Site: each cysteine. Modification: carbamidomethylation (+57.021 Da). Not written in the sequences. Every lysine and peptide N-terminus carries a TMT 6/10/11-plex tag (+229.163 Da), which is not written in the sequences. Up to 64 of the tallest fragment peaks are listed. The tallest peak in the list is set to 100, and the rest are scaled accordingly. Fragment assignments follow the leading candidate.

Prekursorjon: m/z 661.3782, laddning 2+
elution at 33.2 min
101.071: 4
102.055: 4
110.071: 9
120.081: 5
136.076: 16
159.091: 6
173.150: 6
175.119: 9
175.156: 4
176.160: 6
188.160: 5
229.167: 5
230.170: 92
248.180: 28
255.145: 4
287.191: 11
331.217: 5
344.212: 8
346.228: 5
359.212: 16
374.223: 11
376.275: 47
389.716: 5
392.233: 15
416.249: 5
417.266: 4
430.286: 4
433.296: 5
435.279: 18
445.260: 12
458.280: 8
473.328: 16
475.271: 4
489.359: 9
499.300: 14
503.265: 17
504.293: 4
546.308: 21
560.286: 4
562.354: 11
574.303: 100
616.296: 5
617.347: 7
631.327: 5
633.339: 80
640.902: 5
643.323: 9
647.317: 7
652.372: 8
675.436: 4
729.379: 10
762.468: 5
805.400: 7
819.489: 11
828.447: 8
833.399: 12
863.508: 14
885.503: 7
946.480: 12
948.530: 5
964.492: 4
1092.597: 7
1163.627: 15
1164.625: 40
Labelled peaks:
230.170 → intact tag
376.275 → y1
503.265 → b3
833.399 → b6
946.480 → b7
374.223 → b2
287.191 → b1
819.489 → y5
489.359 → y2
652.372 → prec-H2O++
647.317 → b5
805.400 → a6
159.091 → imm(W)
762.468 → y4
948.530 → y6
346.228 → a2
675.436 → y3
475.271 → a3
560.286 → b4
Match: GSQ[Deamidated]GSWIK (prob. 99%)
PTMs: deamidation on Q3
Molecular formula: C54[13C]8H98N12[15N]2O17
Calculated mass: 1320.7443 Da
Precursor mass error: -1.9 ppm
Matched intensity: 32%
Cleavages seen: 7 of 7
From protein: Etse (Etse, A0AAU6S4G7)
Measured neutral mass: 1320.742 Da

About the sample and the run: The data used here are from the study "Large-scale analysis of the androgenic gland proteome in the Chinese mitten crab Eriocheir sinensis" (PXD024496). The biological source of the sample is Eriocheir sinensis. The sample: material: androgenic gland. Digest: trypsin. Run on Q Exactive HF, fragmented with HCD.